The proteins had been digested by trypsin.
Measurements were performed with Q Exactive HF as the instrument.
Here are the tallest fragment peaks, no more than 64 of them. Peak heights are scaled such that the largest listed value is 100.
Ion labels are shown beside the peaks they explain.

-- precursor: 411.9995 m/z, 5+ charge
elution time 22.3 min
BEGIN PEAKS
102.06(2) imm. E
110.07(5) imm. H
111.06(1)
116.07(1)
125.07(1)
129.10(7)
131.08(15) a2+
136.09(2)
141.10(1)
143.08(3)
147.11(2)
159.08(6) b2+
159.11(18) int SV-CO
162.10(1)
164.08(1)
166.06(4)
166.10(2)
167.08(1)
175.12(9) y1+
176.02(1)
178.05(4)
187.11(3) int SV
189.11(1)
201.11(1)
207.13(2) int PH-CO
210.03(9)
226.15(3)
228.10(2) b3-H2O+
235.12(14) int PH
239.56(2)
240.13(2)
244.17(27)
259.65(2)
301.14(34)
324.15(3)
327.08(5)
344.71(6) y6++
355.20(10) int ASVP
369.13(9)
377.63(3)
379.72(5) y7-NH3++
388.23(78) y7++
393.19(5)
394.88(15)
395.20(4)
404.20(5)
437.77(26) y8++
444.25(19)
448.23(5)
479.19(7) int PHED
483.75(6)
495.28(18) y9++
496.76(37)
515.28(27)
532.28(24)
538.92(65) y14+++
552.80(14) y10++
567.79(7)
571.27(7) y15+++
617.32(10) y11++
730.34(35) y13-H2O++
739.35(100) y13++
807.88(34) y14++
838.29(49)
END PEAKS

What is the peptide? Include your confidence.
SASVPHEDEDDVSGKATRR 99%

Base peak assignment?
At m/z 739.35: y13++, corresponding to the last 13 residues (EDEDDVSGKATRR), charge 2+.